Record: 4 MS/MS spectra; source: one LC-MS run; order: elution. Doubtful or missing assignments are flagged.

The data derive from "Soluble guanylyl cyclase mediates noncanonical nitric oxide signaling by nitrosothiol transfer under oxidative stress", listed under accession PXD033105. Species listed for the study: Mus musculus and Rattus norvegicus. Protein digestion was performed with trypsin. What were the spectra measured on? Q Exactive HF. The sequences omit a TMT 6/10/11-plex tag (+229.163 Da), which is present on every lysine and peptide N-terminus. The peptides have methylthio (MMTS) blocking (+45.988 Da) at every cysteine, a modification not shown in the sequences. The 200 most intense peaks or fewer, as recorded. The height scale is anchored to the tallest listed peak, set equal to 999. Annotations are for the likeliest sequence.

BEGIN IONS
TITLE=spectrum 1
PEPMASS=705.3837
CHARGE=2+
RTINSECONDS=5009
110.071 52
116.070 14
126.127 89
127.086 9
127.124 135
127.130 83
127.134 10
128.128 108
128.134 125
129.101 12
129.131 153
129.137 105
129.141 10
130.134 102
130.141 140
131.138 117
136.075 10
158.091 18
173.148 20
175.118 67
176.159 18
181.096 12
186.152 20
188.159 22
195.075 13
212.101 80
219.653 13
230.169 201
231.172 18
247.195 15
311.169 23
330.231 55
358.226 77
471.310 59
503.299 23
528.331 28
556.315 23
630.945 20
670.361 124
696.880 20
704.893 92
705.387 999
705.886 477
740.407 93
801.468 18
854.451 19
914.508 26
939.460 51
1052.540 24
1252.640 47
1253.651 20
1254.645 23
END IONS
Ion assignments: [(126.127, "reporter ion"), (127.124, "reporter ion"), (127.130, "reporter ion"), (127.134, "reporter ion"), (128.128, "reporter ion"), (128.134, "reporter ion"), (129.131, "reporter ion"), (129.137, "reporter ion"), (129.141, "reporter ion"), (130.134, "reporter ion"), (130.141, "reporter ion"), (131.138, "reporter ion"), (158.091, "y1-NH3"), (175.118, "y1"), (212.101, "internal-NP"), (230.169, "tag ion"), (231.172, "tag ion M+1"), (311.169, "internal-PNV"), (330.231, "a1"), (358.226, "b1"), (471.310, "b2"), (528.331, "b3"), (556.315, "y5"), (670.361, "y6"), (705.387, "parent^2"), (705.886, "parent^2 M+1"), (740.407, "b5"), (854.451, "b6"), (939.460, "y9"), (1052.540, "y10")]
Candidates, best first:
* QLGPDNPNVAR: 99%

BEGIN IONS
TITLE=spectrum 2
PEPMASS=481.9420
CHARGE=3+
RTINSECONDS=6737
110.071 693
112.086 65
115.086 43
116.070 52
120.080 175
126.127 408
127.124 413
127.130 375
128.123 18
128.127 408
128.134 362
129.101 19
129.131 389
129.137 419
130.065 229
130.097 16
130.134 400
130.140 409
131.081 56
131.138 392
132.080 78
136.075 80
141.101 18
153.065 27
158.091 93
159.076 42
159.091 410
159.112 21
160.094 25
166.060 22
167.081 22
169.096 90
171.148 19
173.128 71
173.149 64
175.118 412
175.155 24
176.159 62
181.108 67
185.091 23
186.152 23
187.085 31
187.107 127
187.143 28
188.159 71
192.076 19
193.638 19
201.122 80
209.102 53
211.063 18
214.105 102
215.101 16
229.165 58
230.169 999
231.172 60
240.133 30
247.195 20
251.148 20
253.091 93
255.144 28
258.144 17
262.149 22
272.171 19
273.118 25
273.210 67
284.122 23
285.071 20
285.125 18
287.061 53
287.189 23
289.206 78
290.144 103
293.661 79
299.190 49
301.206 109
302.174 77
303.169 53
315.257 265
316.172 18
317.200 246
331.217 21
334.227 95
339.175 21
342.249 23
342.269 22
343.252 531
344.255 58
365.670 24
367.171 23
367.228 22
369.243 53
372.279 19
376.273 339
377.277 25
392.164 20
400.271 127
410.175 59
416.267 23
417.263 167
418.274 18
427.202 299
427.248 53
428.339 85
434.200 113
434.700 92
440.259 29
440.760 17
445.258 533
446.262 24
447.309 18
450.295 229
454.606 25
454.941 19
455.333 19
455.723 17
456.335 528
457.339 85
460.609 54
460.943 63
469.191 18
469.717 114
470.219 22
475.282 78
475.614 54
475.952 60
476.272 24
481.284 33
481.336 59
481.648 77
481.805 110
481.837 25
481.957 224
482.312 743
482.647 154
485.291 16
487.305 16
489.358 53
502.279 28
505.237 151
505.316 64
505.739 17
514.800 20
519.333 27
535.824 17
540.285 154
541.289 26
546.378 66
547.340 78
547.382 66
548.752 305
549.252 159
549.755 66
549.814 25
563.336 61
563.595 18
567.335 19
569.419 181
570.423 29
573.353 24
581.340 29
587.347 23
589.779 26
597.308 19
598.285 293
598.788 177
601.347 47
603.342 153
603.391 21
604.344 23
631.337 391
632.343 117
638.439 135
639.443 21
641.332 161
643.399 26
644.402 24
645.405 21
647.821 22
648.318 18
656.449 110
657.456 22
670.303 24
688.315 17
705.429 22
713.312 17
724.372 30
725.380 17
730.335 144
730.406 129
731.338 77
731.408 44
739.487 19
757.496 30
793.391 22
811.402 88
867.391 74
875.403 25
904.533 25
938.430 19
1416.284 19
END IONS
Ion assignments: [(110.071, "H immonium"), (112.086, "R-NH3 immonium"), (126.127, "reporter ion"), (127.124, "reporter ion"), (127.130, "reporter ion"), (128.123, "reporter ion"), (128.127, "reporter ion"), (128.134, "reporter ion"), (129.131, "reporter ion"), (129.137, "reporter ion"), (130.134, "reporter ion"), (130.140, "reporter ion"), (131.138, "reporter ion"), (158.091, "y1-NH3"), (175.118, "y1"), (214.105, "y3^2"), (230.169, "tag ion"), (231.172, "tag ion M+1"), (273.118, "y2-NH3"), (290.144, "y2"), (315.257, "a1"), (343.252, "b1"), (344.255, "b1 M+1"), (410.175, "y3-NH3"), (427.202, "y3"), (428.339, "a2"), (456.335, "b2"), (457.339, "b2 M+1"), (460.609, "parent-CH4SO^3"), (460.943, "parent-CH4SO^3 M+1"), (540.285, "y4"), (541.289, "y4 M+1"), (569.419, "b3"), (570.423, "b3 M+1"), (638.439, "b4-H2O"), (639.443, "b4-H2O M+1"), (641.332, "y5"), (656.449, "b4"), (657.456, "b4 M+1"), (724.372, "y6-CH4SO"), (725.380, "y6-CH4SO M+1"), (739.487, "b5-CH4SO"), (811.402, "y7-CH4SO"), (875.403, "y7"), (904.533, "b6")]
Candidates, best first:
* LIISM(ox)TLHDR: 99%

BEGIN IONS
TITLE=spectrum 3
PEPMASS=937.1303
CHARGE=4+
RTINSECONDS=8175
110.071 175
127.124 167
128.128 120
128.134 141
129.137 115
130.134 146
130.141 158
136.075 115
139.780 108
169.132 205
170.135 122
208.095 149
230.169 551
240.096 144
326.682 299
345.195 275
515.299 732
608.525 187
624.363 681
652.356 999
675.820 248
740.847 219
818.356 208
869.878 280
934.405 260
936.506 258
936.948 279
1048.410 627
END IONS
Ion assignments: [(110.071, "H immonium"), (127.124, "reporter ion"), (128.128, "reporter ion"), (128.134, "reporter ion"), (129.137, "reporter ion"), (130.134, "reporter ion"), (130.141, "reporter ion"), (230.169, "tag ion"), (326.682, "b4^2"), (345.195, "b1"), (515.299, "b3"), (624.363, "a4"), (652.356, "b4"), (675.820, "b10^2"), (818.356, "y7"), (869.878, "b14^2"), (1048.410, "y9")]
Candidates, best first:
* DLGHPVEEEDESGDQEDDDDELDDGDRDQDI: 60%
* another sequence or form: 40%

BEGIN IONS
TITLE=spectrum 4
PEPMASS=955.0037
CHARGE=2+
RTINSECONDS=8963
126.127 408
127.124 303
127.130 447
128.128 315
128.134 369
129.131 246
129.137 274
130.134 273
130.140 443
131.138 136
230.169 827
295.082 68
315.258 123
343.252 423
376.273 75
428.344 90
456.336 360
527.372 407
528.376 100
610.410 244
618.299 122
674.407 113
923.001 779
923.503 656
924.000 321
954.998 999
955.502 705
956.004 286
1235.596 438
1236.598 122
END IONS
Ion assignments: [(126.127, "reporter ion"), (127.124, "reporter ion"), (127.130, "reporter ion"), (128.128, "reporter ion"), (128.134, "reporter ion"), (129.131, "reporter ion"), (129.137, "reporter ion"), (130.134, "reporter ion"), (130.140, "reporter ion"), (131.138, "reporter ion"), (230.169, "tag ion"), (315.258, "a1"), (343.252, "b1"), (376.273, "y1"), (428.344, "a2"), (456.336, "b2"), (527.372, "b3"), (528.376, "b3 M+1"), (610.410, "b4-CH4SO"), (618.299, "y9^2"), (674.407, "b4"), (923.001, "parent-CH4SO^2"), (923.503, "parent-CH4SO^2 M+1"), (924.000, "parent-CH4SO^2 M+2"), (954.998, "parent^2"), (955.502, "parent^2 M+1"), (956.004, "parent^2 M+2"), (1235.596, "y9"), (1236.598, "y9 M+1")]
Candidates, best first:
* LLAM(ox)PPNETCTAK: 90%